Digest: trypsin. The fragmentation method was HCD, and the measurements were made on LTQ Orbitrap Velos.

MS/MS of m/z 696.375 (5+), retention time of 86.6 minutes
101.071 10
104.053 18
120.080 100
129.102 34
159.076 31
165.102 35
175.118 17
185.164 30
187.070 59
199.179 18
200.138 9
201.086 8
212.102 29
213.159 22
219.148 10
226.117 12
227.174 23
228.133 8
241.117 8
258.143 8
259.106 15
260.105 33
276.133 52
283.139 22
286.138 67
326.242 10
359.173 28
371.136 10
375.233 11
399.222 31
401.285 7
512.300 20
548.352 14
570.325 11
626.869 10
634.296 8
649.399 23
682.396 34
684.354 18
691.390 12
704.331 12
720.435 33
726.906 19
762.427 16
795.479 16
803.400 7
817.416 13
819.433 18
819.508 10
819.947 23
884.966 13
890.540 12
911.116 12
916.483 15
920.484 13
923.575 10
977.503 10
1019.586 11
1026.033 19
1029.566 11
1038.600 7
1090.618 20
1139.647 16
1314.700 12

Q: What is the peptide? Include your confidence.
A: DAVLLVFANKQDLPNAMNAAEITDKLGLHSLR (almost certain)

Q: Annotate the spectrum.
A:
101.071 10 imm. Q
104.053 18 imm. M
120.080 100 imm. F
129.102 34 unknown
159.076 31 a2
165.102 35 unknown
175.118 17 y1
185.164 30 int. VL-CO
187.070 59 b2
199.179 18 int. LL-CO
200.138 9 unknown
201.086 8 int. AE
212.102 29 int. PN
213.159 22 int. VL
219.148 10 unknown
226.117 12 unknown
227.174 23 int. LL
228.133 8 y6+++
241.117 8 unknown
258.143 8 a3
259.106 15 unknown
260.105 33 unknown
276.133 52 unknown
283.139 22 int. PNA
286.138 67 b3
326.242 10 int. VLL
359.173 28 unknown
371.136 10 unknown
375.233 11 y3
399.222 31 b4
401.285 7 unknown
512.300 20 b5
548.352 14 unknown
570.325 11 y10++
626.869 10 y11++
634.296 8 unknown
649.399 23 unknown
682.396 34 y6
684.354 18 y19+++
691.390 12 y12++
704.331 12 unknown
720.435 33 unknown
726.906 19 y13++
762.427 16 y14++
795.479 16 y7
803.400 7 unknown
817.416 13 unknown
819.433 18 unknown
819.508 10 unknown
819.947 23 b15++
884.966 13 y16++
890.540 12 unknown
911.116 12 unknown
916.483 15 unknown
920.484 13 y17++
923.575 10 y8
977.503 10 y18++
1019.586 11 unknown
1026.033 19 y19++
1029.566 11 unknown
1038.600 7 y9
1090.618 20 unknown
1139.647 16 y10
1314.700 12 b12